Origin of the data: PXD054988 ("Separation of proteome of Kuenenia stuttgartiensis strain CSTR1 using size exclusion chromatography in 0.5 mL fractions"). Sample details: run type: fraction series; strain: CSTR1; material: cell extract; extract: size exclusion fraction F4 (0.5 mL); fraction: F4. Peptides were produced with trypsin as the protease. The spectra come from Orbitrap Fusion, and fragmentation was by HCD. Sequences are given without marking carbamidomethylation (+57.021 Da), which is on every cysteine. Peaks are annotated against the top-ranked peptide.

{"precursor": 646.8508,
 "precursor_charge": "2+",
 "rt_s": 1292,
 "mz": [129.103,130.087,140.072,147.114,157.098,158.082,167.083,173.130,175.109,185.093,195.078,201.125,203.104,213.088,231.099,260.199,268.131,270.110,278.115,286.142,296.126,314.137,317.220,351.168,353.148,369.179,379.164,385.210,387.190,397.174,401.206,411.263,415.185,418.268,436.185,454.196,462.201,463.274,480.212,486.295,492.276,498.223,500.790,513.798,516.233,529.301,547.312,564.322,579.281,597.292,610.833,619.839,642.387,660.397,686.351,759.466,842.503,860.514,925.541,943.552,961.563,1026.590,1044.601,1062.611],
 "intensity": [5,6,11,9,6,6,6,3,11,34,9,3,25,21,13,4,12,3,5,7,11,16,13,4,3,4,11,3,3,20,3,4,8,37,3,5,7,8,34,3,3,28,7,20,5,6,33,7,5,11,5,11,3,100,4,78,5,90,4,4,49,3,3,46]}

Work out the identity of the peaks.
147.114 y1+ +K | 260.199 y2+ +L | 317.220 y3+ +G | 418.268 y4+ +T | 547.312 y5+ +E | 660.397 y6+ +L | 759.466 y7+ +V | 860.514 y8+ +T | 961.563 y9+ +T | 1062.611 y10+ +T | 231.099 b2+ +ET | 129.103 y1-H2O+ | 130.087 y1-NH3+ | 529.301 y5-H2O+ | 642.387 y6-H2O+ | 842.503 y8-H2O+ | 943.552 y9-H2O+ | 1044.601 y10-H2O+ | 213.088 b2-H2O+ | 314.137 b3-H2O+ | 415.185 b4-H2O+ | 516.233 b5-H2O+ | 203.104 a2+ | 173.130 internal-TV-CO | 201.125 internal-TV | 401.206 internal-LETG

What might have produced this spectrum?
ETTTTVLETGLK
Confidence: firm, 99%

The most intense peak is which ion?
The peak at m/z 660.397 belongs to y6+, i.e. the last 6 residues (LETGLK), charge 1+.